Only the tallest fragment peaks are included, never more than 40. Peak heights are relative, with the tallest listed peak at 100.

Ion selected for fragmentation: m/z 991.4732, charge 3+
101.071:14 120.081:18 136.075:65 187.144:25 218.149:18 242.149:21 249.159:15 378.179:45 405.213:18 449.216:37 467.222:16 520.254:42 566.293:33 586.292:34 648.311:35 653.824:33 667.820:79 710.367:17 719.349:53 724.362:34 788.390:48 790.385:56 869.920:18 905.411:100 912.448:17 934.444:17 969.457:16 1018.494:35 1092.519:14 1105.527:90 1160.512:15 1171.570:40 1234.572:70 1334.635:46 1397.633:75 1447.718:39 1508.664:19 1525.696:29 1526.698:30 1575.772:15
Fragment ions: {"y2": 218.149, "y3": 378.179, "y4": 449.216, "y5": 520.254, "y6": 648.311, "y7": 719.349, "y8": 790.385, "y9": 905.411, "y10": 1018.494, "y11": 1105.527, "y12": 1234.572, "y13": 1397.633, "y14": 1525.696, "b4": 467.222, "b5": 566.293, "b11": 1171.570, "b11^2": 586.292, "b12": 1334.635, "b12^2": 667.820, "b13": 1447.718, "b13^2": 724.362, "b14": 1575.772, "b14^2": 788.390, "b15^2": 869.920, "b16^2": 934.444, "y14-NH3": 1508.664, "a2": 187.144, "int(IQ)": 242.149, "int(YIQ)": 405.213, "imm. Q": 101.071, "imm. F": 120.081, "imm. Y": 136.075, "y14 isotope": 1526.698}
Proposed peptide: TIDHVKGDSFAYIQYESLDAAQAAC[Carbamidomethyl]AK - 0.99
Elemental formula: C130H198N34O44S
Calculated mass: 2971.4022 Da
Precursor error: -1.5 ppm
Share of listed intensity explained: 91%
Bonds covered: 17 of 26
Source protein: Putative RNA-binding protein 15B (RBM15B, Q8NDT2)
Protein positions: 446-472
Taxon: Homo sapiens
Order not fixed by the main ion series: T1-H4, K6-A11, A26-K27

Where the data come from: The sample was taken from Homo sapiens. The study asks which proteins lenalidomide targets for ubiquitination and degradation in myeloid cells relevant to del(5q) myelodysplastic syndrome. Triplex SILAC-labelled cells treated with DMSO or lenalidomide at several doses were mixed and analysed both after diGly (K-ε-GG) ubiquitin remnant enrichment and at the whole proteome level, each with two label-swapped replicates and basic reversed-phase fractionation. Conditions of this sample: extract: whole proteome; method: triplex SILAC (light/medium/heavy), basic reversed-phase fractionation, Q Exactive; silac mix: light lenalidomide 1 uM, medium lenalidomide 10 uM, heavy DMSO; fraction: 06. enzyme=trypsin. How were the ions fragmented? By HCD.